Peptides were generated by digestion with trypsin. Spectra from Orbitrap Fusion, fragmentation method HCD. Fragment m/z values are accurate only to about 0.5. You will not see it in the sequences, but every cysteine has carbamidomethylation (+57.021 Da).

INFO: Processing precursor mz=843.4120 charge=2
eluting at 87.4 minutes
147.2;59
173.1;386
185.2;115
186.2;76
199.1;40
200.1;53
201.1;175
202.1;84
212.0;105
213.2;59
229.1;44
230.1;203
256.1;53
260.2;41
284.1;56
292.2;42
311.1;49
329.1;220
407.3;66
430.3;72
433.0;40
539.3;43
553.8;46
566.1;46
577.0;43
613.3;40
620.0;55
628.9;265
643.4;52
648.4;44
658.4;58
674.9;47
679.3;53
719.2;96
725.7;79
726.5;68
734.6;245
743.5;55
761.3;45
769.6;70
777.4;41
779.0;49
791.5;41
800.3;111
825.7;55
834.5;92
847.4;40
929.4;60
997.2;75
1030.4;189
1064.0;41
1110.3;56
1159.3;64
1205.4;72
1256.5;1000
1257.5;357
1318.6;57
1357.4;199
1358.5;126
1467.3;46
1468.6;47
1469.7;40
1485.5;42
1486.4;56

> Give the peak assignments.
147.2 [y1 +K], 260.2 [y2 +L], 407.3 [y3 +F], 800.3 [y6 +FDM], 929.4 [y7 +E], 1030.4 [y8 +T], 1159.3 [y9 +E], 1256.5 [y10 +P], 628.9 [y10++], 1357.4 [y11 +T], 679.3 [y11++], 1485.5 [y12 +Q], 743.5 [y12++], 201.1 [b2 +TV], 329.1 [b3 +Q], 430.3 [b4 +T], 1468.6 [y12-NH3], 734.6 [y12-H2O++], 311.1 [b3-H2O], 173.1 [a2], 834.5 [parent-H2O++], 1257.5 [y10 iso1], 1358.5 [y11 iso1], 1469.7 [y12-NH3 iso1]

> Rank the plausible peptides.
TVQTPETEFDMFLK
Certainty: confident

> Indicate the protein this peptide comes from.
LPXTG-motif cell wall anchor domain protein (HMPREF0389_01424, D6GTI6), residues 1298 to 1311.

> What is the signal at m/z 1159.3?
The ion y9 accounts for m/z 1159.3: the last 9 residues (ETEFDMFLK), charge 1+.